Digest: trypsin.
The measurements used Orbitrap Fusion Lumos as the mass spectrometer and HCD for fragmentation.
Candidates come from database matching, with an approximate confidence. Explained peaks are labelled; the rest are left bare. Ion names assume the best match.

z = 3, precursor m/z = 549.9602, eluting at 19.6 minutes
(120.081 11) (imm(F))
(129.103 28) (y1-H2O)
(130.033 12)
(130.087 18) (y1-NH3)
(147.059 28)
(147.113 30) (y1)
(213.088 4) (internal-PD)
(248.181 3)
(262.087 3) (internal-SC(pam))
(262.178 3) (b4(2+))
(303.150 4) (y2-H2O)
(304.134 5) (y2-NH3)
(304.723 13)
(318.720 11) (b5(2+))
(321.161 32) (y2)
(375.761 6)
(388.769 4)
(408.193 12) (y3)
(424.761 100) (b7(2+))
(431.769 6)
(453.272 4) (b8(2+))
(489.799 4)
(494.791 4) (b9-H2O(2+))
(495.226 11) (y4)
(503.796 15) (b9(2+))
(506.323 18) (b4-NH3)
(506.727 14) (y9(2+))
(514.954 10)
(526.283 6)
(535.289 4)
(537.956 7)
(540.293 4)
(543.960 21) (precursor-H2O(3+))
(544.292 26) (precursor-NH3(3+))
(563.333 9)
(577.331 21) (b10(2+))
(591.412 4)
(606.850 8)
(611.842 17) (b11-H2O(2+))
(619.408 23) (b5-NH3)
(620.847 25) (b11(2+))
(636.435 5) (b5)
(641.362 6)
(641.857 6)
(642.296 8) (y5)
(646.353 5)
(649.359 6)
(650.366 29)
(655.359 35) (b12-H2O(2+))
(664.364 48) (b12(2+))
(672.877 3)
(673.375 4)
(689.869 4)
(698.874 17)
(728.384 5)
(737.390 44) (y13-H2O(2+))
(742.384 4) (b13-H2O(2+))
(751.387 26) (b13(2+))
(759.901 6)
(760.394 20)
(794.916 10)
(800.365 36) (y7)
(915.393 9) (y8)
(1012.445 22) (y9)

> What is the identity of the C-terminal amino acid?
Lysine, i.e. K.

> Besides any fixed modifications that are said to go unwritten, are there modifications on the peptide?
Yes, propionamide on C13.

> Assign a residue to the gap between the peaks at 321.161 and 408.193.
Peak-to-peak difference 87.032; matches serine (S), residue mass 87.032.

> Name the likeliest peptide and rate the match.
RRPLLPDGTFSSC(pam)K
Certainty: good
Alternative assignments: none close

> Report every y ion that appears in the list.
y1, y2, y3, y4, y5, y7, y8 and y9.

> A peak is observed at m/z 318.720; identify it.
The peak at m/z 318.720 comes from b5(2+), that is, the first 5 residues (RRPLL), charge 2+.

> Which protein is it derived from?
Histone-lysine N-methyltransferase SETD5 (SETD5, Q9C0A6), residues 768 to 781.

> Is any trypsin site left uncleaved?
Total missed: 1 (after R1).